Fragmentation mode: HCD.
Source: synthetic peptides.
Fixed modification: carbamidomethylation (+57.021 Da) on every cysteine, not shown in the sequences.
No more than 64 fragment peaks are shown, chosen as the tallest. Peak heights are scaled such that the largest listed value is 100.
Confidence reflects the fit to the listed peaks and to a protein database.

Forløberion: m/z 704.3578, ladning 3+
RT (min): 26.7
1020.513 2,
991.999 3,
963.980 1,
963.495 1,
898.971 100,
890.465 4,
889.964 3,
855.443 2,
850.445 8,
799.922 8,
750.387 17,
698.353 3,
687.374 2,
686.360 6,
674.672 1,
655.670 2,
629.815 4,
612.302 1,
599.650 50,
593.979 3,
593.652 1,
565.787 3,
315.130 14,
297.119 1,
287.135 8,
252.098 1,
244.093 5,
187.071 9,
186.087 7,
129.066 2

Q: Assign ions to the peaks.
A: y(11)++ 565.787, y(12)++ +Q 629.815, y(13)++ +L 686.360, y(14)++ +Q 750.387, y(15)++ +V 799.922, y(16)++ +T 850.445, y(17)++ +P 898.971, y(18)++ +E 963.495, y(19)++ +G 991.999, y(20)++ +G 1020.513, b(2) +AG 129.066, b(3) +G 186.087, b(4) +E 315.130, b(7) +PTV 612.302, b(15)++ 698.353, y(17)-H2O++ 889.964, y(17)-NH3++ 890.465, b(4)-H2O 297.119, a(4) 287.135, internal-GE 187.071, internal-GGE 244.093

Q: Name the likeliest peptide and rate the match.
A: AGGEPTVQLQGSGRGGRNQEL
Estimated confidence: secure

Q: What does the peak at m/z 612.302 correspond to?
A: For m/z 612.302, the assignment is b(7): the first 7 residues (AGGEPTV), charge 1+.

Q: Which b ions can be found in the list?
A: b2, b3, b4, b7 and b15.